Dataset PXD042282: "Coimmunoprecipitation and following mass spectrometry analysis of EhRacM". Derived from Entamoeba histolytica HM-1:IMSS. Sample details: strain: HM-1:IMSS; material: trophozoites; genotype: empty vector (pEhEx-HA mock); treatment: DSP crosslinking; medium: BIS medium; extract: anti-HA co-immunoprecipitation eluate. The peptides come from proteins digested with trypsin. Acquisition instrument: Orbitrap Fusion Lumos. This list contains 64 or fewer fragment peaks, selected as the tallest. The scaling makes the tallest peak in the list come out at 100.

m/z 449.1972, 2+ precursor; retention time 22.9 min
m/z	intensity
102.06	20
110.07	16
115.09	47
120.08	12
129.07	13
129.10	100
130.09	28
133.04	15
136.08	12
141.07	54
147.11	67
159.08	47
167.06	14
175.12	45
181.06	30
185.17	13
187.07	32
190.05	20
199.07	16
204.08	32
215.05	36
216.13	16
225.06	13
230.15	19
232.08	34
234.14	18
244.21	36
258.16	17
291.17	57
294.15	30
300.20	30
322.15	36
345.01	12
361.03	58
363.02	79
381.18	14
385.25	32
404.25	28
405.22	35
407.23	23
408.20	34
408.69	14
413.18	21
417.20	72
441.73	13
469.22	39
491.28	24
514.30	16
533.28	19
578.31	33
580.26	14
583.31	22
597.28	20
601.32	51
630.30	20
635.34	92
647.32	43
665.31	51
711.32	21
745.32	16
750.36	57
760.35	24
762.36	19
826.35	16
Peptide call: ADNQFM[Oxidation]R (probable)
PTMs: oxidation on M6 | Theoretical neutral mass: 896.3811 Da | Precursor mass error: -1.3 ppm | Intensity explained: 21% | From protein: PIWI, putative (EHI_125650, C4LVV2) | Position in protein: 321-327 | Precursor neutral mass: 896.380 Da | Order not shown by the fragments: none
Assigned peaks:
a2+ 159.08
y1+ 175.12
y5-CH4SO+ 647.32
y3+ 469.22
y2+ 322.15
y3-CH4SO+ 405.22
b2+ 187.07
y5+ 711.32
y4+ 597.28
y6-CH4SO+ 762.36
y4-CH4SO+ 533.28
y2-CH4SO+ 258.16
y6+ 826.35
y4-NH3+ 580.26
imm(F) 120.08